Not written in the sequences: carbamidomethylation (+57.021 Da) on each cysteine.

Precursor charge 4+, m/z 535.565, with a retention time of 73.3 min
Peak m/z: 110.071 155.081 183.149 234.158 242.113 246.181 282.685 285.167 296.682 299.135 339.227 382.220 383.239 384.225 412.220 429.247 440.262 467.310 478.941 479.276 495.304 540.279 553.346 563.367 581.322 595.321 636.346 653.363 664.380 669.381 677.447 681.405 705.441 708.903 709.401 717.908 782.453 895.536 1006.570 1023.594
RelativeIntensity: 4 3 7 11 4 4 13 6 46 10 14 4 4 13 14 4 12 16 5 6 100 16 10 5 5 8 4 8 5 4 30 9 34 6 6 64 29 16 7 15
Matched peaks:
246.181 y2+ +VK
383.239 y3+ +H
440.262 y4+ +G
553.346 y5+ +L
681.405 y6+ +Q
782.453 y7+ +T
895.536 y8+ +I
1023.594 y9+ +Q
669.381 y13++
717.908 y14++ +P
478.941 y14+++
285.167 b3+ +AGR
382.220 b4+ +P
495.304 b5+ +I
296.682 b6++ +P
705.441 b7+ +I
664.380 y6-NH3+
1006.570 y9-NH3+
708.903 y14-H2O++
709.401 y14-NH3++
467.310 a5+
677.447 a7+
155.081 PG internal
242.113 PGS internal
299.135 PGSG internal
412.220 PGSGI internal
540.279 PGSGIQ internal
110.071 imm. H
479.276 y14+++ isotope
What it could be: {"AGRPIPIPGSGIQITQLGHVK": "99%"}
Modified residues: none | Elemental formula: C96H163N29O26 | Explained intensity: 84% | Backbone bonds with an ion: 14 of 20 | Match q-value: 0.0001 | Taxon: Pisum sativum

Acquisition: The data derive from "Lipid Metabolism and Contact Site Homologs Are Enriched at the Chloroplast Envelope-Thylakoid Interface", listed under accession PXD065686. The origin of the sample is Lathyrus oleraceus. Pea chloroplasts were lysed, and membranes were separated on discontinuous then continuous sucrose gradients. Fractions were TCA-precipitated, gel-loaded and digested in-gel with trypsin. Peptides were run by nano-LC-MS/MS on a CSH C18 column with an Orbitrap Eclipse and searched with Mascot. Protease: trypsin. Instrument | Orbitrap Eclipse.